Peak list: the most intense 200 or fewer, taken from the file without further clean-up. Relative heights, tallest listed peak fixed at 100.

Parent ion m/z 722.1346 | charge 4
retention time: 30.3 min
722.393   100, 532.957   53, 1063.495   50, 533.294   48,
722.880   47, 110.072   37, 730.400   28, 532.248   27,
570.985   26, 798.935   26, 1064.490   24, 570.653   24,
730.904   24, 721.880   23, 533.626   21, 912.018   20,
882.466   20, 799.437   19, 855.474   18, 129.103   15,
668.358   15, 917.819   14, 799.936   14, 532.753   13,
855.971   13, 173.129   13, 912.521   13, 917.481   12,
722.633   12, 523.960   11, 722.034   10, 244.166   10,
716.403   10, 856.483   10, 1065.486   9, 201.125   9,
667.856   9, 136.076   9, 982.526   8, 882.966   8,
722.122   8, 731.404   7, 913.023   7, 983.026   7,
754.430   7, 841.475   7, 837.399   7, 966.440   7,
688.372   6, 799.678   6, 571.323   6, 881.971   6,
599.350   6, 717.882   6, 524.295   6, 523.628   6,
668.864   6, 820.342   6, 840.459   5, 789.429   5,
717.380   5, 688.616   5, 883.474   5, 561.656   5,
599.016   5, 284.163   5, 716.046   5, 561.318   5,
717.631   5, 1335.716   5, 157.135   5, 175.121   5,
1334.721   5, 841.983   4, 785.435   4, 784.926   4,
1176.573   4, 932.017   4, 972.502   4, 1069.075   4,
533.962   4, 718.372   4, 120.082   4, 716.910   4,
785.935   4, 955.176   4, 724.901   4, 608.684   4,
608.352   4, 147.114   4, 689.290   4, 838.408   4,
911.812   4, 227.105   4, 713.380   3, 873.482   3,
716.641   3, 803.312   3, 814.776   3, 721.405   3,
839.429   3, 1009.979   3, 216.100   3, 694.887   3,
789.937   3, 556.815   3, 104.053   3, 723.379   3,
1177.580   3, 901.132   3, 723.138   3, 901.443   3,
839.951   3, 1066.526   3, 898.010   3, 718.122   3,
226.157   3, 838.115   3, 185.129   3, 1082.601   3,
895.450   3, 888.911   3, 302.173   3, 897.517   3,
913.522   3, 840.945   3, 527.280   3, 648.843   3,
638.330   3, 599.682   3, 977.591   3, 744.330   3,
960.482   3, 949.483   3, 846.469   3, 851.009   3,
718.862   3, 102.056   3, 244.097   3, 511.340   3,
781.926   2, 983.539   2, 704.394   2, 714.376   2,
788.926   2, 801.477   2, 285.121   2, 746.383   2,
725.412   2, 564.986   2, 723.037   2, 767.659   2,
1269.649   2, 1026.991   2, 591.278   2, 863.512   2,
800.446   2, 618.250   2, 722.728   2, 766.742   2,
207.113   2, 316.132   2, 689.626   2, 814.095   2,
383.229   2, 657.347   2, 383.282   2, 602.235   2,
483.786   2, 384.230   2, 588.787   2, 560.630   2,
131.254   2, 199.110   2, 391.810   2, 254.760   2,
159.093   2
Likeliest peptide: RLIQGGETKEYLAHLIPEGGYNAMPK (confidence 99%)
Mods: none
Molecular formula: C129H205N35O38S
Error: +6.5 ppm
Bond coverage: 15 of 25
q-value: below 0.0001
Taxon: Acididesulfobacillus acetoxydans
Stretches of unproven order: R1-I3, G5-E7, K9-E10, Y11-L12, G19-N22, A23-M24
Peak identities:
102.056	imm(E)
104.053	imm(M)
110.072	imm(H)
129.103	y1-H2O
136.076	imm(Y)
147.114	y1
157.135	internal-LA-CO
185.129	internal-LA
199.110	internal-PE-CO
226.157	y2-H2O
227.105	internal-PE
244.166	y2
383.282	b3
511.340	b4
532.248	y10++
532.753	y10++ M+1
532.957	b14+++
533.294	b14+++ M+1
533.626	b14+++ M+2
533.962	b14+++ M+3
556.815	b10++
570.653	b15+++
570.985	b15+++ M+1
571.323	b15+++ M+2
588.787	y11++
608.352	b16+++
608.684	b16+++ M+1
694.887	b12++
717.631	prec-H2O++++
717.882	prec-NH3++++
730.400	b13++
730.904	b13++ M+1
731.404	b13++ M+2
754.430	b7
798.935	b14++
799.437	b14++ M+1
799.936	b14++ M+2
814.095	b22+++
837.399	y8
838.408	y8 M+1
846.469	b15-H2O++
855.474	b8
856.483	b8 M+1
912.018	b16++
912.521	b16++ M+1
913.023	b16++ M+2
913.522	b16++ M+3
966.440	y9
1063.495	y10
1064.490	y10 M+1
1065.486	y10 M+2
1176.573	y11
1177.580	y11 M+1

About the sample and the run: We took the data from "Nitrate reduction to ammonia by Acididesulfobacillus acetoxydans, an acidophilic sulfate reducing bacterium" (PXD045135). Species: Acididesulfobacillus acetoxydans. Sample conditions: strain: DSM 29876; material: cells; medium: anoxic basal medium with glycerol and yeast extract; time: mid-exponential phase; treatment: sulfate as electron acceptor (20 mM sulfate). The peptides come from proteins digested with trypsin. Which instrument and fragmentation? Orbitrap Exploris 480 and HCD.